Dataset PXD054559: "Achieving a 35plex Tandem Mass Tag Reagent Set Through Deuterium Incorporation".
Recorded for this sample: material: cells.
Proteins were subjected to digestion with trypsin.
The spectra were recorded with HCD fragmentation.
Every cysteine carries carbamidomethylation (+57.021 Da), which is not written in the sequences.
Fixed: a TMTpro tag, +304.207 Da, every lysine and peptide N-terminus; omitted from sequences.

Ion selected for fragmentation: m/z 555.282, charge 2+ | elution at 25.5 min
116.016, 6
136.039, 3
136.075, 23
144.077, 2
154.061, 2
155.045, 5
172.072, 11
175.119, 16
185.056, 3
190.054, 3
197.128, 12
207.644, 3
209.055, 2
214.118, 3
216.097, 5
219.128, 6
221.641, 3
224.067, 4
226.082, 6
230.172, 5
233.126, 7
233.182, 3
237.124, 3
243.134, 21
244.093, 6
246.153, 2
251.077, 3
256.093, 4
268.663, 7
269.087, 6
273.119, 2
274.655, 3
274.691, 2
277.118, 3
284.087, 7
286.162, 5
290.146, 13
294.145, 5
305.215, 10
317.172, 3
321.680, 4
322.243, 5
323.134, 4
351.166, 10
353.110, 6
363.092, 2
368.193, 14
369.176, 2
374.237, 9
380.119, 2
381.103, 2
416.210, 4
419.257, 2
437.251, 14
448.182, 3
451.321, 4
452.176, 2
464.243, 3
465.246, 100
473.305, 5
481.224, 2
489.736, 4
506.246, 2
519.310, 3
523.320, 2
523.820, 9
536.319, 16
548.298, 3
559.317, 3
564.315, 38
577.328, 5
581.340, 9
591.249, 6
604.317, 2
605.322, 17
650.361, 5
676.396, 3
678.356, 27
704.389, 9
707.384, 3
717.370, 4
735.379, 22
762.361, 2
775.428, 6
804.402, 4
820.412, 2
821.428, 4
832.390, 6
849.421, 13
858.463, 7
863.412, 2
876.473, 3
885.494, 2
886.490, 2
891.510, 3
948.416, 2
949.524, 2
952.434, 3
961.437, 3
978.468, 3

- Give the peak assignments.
  465.246 b1 +C, 564.315 b2 +V, 678.356 b3 +N, 735.379 b4 +G, 849.421 b5 +N, 978.468 b6 +E, 243.134 y2-H2O, 717.370 b4-H2O, 832.390 b5-NH3, 961.437 b6-NH3, 437.251 a1, 536.319 a2, 650.361 a3, 707.384 a4, 821.428 a5, 305.215 tag ion

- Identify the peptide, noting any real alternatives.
  CVNGNEL - 90%